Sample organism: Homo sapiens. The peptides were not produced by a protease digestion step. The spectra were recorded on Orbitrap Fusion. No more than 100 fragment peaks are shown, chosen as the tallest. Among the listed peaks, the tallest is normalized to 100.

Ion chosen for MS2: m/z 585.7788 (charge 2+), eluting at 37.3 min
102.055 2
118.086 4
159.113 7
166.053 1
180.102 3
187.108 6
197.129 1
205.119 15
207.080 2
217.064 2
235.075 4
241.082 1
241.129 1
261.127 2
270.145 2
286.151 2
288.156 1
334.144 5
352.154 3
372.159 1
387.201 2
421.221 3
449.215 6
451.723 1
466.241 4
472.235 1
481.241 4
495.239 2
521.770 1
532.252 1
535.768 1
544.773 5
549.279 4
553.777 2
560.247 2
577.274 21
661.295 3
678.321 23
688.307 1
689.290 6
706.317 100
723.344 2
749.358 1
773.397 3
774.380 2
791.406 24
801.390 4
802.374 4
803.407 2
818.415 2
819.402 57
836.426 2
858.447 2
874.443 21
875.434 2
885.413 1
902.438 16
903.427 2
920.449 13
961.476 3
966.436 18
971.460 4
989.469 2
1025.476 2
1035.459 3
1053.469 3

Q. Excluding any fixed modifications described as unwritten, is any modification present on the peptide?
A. Modified: yes (oxidation on M7).

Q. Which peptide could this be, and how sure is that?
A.
#1 REYQELM(ox)SV (99%)

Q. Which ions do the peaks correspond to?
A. 118.086 -> y1; 205.119 -> y2; 352.154 -> y3; 286.151 -> b2; 449.215 -> b3; 577.274 -> b4; 706.317 -> b5; 819.402 -> b6; 966.436 -> b7; 1053.469 -> b8; 187.108 -> y2-18; 288.156 -> y3-64; 334.144 -> y3-18; 560.247 -> b4-17; 688.307 -> b5-18; 689.290 -> b5-17; 801.390 -> b6-18; 802.374 -> b6-17; 902.438 -> b7-64; 989.469 -> b8-64; 1035.459 -> b8-18; 421.221 -> a3; 549.279 -> a4; 678.321 -> a5; 791.406 -> a6; 1025.476 -> a8; 553.777 -> precursor-64^2; 207.080 -> int(M(ox)S-28); 217.064 -> int(M(ox)S-18); 235.075 -> int(M(ox)S); 261.127 -> int(LM(ox)); 102.055 -> Imm-E

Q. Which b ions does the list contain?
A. b2, b3, b4, b5, b6, b7 and b8.

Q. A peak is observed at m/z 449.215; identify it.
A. The annotation at m/z 449.215 is b3, which stands for the first 3 residues (REY), charge 1+.

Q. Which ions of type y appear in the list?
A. y1, y2 and y3.